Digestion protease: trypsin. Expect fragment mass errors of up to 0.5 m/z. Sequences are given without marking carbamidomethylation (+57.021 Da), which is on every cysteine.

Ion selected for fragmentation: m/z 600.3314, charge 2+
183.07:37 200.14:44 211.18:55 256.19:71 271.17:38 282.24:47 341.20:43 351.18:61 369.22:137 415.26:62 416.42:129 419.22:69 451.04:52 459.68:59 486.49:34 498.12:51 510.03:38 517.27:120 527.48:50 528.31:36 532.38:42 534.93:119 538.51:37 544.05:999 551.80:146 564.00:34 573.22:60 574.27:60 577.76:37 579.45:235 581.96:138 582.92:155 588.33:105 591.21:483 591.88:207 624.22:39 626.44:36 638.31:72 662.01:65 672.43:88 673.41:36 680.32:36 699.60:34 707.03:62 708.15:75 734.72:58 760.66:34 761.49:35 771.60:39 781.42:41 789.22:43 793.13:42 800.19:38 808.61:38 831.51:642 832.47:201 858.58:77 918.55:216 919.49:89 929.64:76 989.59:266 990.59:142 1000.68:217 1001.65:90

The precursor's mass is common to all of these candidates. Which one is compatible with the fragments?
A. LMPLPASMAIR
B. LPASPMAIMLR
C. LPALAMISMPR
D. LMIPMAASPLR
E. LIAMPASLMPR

B

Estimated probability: 99%
Fragment matches:
183.07 → a(2)
211.18 → b(2)
271.17 → y(2)-NH3
282.24 → b(3)
341.20 → a(4)
351.18 → b(4)-H2O
369.22 → b(4)
416.42 → y(7)++
419.22 → y(3)
532.38 → y(4)
534.93 → y(10)-H2O++
544.05 → y(10)++
579.45 → b(6)-H2O
591.21 → precursor-H2O++
781.42 → b(8)
831.51 → y(7)
832.47 → y(7) isotope
918.55 → y(8)
919.49 → y(8) isotope
989.59 → y(9)
990.59 → y(9) isotope